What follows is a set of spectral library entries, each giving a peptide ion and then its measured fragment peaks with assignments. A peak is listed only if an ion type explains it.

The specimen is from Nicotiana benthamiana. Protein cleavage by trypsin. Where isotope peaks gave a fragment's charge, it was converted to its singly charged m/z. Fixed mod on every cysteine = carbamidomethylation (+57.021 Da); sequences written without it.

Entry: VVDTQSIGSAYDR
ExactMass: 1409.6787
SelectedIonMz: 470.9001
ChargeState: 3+
peaks:
- [668.299, 100, "y6"]
- [175.119, 40, "y1"]
- [136.076, 31, "imm Y"]
- [171.149, 24, "a2"]
- [453.206, 17, "y3"]
- [524.246, 15, "y4"]
- [612.297, 12, "b6-H2O"]
- [101.071, 12, "imm Q"]
- [199.144, 11, "b2"]
- [630.308, 11, "b6"]
- [611.275, 11, "y5"]
- [868.416, 9, "y8"]
- [781.383, 8, "y7"]
- [650.288, 7, "y6-H2O"]
- [415.218, 5, "b4"]
ID confidence: near certain, 99%

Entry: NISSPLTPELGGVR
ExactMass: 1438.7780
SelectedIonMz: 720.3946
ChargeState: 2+
peaks:
- [1038.593, 100, "y10"]
- [1212.658, 87, "y12"]
- [200.139, 85, "a2"]
- [228.134, 45, "b2"]
- [727.409, 43, "y7"]
- [1125.625, 31, "y11"]
- [129.102, 19, "GV-CO internal"]
- [828.458, 17, "y8"]
- [175.119, 17, "y1"]
- [297.156, 10, "b3-H2O"]
- [211.144, 9, "PL internal"]
- [315.166, 8, "b3"]
- [183.149, 8, "PL-CO internal"]
- [312.190, 7, "PLT internal"]
- [197.128, 7, "LT-H2O internal"]
- [187.144, 7, "LT-CO internal"]
- [1020.584, 7, "y10-H2O"]
- [384.184, 7, "b4-H2O"]
- [183.113, 6, "IS-H2O internal"]
- [201.123, 6, "IS internal"]
- [941.543, 5, "y9"]
- [215.139, 4, "LT internal"]
- [173.129, 4, "IS-CO internal"]
- [157.097, 4, "GV internal"]
- [102.055, 4, "imm E"]
- [274.188, 4, "y2"]
- [294.181, 4, "PLT-H2O internal"]
ID confidence: near certain, 99%

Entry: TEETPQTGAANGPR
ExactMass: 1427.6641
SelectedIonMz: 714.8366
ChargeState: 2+
peaks:
- [231.097, 100, "b2"]
- [329.193, 62, "y3"]
- [968.490, 60, "y10"]
- [203.102, 57, "a2"]
- [360.140, 55, "b3"]
- [461.188, 39, "b4"]
- [484.748, 29, "y10^2"]
- [226.118, 21, "PQ internal"]
- [476.236, 18, "y10-NH3^2"]
- [443.177, 15, "b4-H2O"]
- [213.086, 15, "b2-H2O"]
- [743.380, 14, "y8"]
- [642.333, 12, "y7"]
- [327.166, 11, "TPQ internal"]
- [951.464, 11, "y10-NH3"]
- [342.129, 9, "b3-H2O"]
- [433.193, 6, "a4"]
- [363.188, 5, "y8-H2O^2"]
- [1181.554, 5, "y12-NH3"]
- [1069.539, 5, "y11"]
- [535.274, 5, "y11^2"]
- [871.440, 4, "y9"]
- [1198.584, 4, "y12"]
- [259.093, 4, "EE internal"]
- [198.124, 4, "PQ-CO internal"]
- [591.286, 4, "y12-NH3^2"]
- [475.743, 3, "y10-H2O^2"]
ID confidence: near certain, 99%

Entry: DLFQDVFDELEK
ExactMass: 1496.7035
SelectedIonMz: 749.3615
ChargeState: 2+
peaks:
- [120.081, 100, "imm F"]
- [201.123, 72, "a2"]
- [229.118, 62, "b2"]
- [994.472, 54, "y8"]
- [780.379, 34, "y6"]
- [1122.530, 30, "y9"]
- [129.102, 23, "y1-H2O"]
- [147.113, 21, "y1"]
- [1105.502, 18, "y9-NH3"]
- [633.308, 17, "y5"]
- [1269.600, 17, "y10"]
- [879.447, 17, "y7"]
- [552.765, 12, "y9-H2O^2"]
- [391.162, 10, "FQD internal"]
- [101.071, 9, "imm Q"]
- [376.187, 8, "b3"]
- [518.284, 8, "y4"]
ID confidence: near certain, 99%